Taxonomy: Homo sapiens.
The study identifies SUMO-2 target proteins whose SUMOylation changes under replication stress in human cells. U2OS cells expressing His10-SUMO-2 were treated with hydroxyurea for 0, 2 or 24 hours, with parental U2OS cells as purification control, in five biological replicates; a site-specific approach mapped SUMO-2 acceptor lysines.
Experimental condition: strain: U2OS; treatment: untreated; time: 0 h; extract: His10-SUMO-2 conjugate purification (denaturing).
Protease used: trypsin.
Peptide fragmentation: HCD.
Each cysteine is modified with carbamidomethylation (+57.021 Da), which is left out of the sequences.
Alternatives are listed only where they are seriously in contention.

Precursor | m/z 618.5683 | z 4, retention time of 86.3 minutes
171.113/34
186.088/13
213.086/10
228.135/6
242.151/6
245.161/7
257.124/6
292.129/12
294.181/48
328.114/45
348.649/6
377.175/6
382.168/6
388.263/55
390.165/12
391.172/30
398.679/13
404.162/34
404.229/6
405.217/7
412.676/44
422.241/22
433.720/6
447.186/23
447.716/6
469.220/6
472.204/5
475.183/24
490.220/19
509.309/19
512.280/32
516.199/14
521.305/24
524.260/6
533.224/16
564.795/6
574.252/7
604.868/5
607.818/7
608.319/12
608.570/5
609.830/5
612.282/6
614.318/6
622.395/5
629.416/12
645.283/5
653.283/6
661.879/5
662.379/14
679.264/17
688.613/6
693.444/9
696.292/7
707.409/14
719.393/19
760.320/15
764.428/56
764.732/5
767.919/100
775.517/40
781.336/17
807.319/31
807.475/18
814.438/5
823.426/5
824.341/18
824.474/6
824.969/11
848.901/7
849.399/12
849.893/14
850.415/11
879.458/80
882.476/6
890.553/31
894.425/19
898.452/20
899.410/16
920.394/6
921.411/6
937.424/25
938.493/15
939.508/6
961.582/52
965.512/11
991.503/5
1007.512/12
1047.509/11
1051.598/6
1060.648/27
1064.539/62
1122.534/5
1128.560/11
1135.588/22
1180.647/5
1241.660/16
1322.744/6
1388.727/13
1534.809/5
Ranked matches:
1. [+43.0058]-HSQHYQIPDDFVADVRLIFK: very strong, 99%
Modifications: carbamylation on the N-terminus
Chemical formula: C113H167N31O32
Mass error: +1.9 ppm
Explained intensity: 44%
Organism: Homo sapiens
Residues the ladder does not order: H1-H4, D10-F11, V15-I18, F19-K20
Fragment annotation: 294.181 (y2) | 775.517 (y6) | 388.263 (y6²⁺) | 890.553 (y7) | 961.582 (y8) | 1060.648 (y9) | 1322.744 (y11) | 661.879 (y11²⁺) | 719.393 (y12²⁺) | 1534.809 (y13) | 767.919 (y13²⁺) | 512.280 (y13³⁺) | 824.474 (y14²⁺) | 533.224 (b4) | 696.292 (b5) | 348.649 (b5²⁺) | 824.341 (b6) | 412.676 (b6²⁺) | 937.424 (b7) | 469.220 (b7²⁺) | 516.199 (b4-NH3) | 679.264 (b5-NH3) | 807.319 (b6-NH3) | 404.162 (b6-NH3²⁺) | 920.394 (b7-NH3) | 614.318 (parent-NH3⁴⁺) | 328.114 (int. PDD) | 475.183 (int. PDDF) | 574.252 (int. PDDFV) | 824.969 (y14²⁺ 13C)